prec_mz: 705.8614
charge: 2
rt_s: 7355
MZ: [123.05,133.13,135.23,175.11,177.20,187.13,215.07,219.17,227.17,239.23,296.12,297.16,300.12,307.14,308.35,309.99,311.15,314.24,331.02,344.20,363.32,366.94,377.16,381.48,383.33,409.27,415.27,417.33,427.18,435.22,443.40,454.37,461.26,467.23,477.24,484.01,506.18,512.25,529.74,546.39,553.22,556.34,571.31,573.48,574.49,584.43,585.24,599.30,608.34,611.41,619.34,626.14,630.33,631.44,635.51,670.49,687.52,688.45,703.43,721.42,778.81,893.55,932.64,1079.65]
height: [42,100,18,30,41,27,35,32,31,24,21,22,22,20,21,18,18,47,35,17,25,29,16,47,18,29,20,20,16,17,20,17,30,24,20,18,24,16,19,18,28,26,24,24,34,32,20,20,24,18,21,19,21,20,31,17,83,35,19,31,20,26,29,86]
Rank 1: ELALFFGDGELLS (0.99)
Modifications: none
Calculated mass: 1409.7078 Da
Mass error: +0.3 ppm
Explained intensity: 28%
From protein: Nucleoside diphosphate kinase (ndk, Q9RRJ1)
Protein positions: 126-138
Neutral mass: 1409.708 Da
Order not shown by the fragments: E1-A3, G7-D8, L12-S13
Peak assignments: 215.07 is a2, 219.17 is y2, 296.12 is b3-H2O, 314.24 is b3, 409.27 is b4-H2O, 427.18 is b4, 443.40 is y4-H2O, 461.26 is y4, 546.39 is a5, 556.34 is b5-H2O, 574.49 is b5, 703.43 is b6-H2O, 721.42 is b6, 893.55 is b8, 932.64 is b9-H2O, 1079.65 is b10

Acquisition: Enzymatic digestion was performed using trypsin. Fragmentation | HCD. Low-resolution MS/MS; allow 0.5 m/z on fragment masses.